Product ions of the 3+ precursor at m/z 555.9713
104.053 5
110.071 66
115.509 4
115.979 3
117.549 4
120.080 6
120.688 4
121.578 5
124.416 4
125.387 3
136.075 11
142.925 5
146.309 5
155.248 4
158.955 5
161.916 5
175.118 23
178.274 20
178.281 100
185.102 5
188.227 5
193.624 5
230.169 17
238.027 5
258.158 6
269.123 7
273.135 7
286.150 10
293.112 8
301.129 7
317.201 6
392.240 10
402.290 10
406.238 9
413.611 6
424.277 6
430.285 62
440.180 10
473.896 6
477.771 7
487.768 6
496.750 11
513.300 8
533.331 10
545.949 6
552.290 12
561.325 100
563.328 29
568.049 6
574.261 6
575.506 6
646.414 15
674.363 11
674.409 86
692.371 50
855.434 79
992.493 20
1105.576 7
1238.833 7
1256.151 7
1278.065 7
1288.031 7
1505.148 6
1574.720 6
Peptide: [TMT6plex]-SLMLHYEFLQR (confidence 99%)
Molecular formula: C74[13C]4H121N18[15N]O19S
Theoretical neutral mass: 1664.8911 Da
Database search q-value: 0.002
Protein: Complement component C8 beta chain (C8B, A0A8C0LYP7)
Residues: 310-320
Neutral mass: 1664.892 Da
Fragment assignments: b3 = 561.325, b4 = 674.409, y6 = 855.434, H immonium = 110.071, b2 = 430.285, y5 = 692.371, y4 = 563.328, y1 = 175.118, y7 = 992.493, cleaved tag = 230.169, a4 = 646.414, b7^2+ = 552.290, Y immonium = 136.075, y5-18 = 674.363, y7^2+ = 496.750, a3 = 533.331, internal YEF = 440.180, y2-17 = 286.150, a2 = 402.290, b5^2+ = 406.238, internal YE = 293.112, y8 = 1105.576, internal HY = 301.129, internal HY-28 = 273.135, b1 = 317.201, b6^2+ = 487.768, F immonium = 120.080, M immonium = 104.053

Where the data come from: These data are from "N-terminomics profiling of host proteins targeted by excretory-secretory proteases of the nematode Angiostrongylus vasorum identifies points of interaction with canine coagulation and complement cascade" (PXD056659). The study covers Canis lupus familiaris and Angiostrongylus vasorum. The sample was digested using trypsin. The instrument was Orbitrap Fusion Lumos, and the fragmentation method was HCD.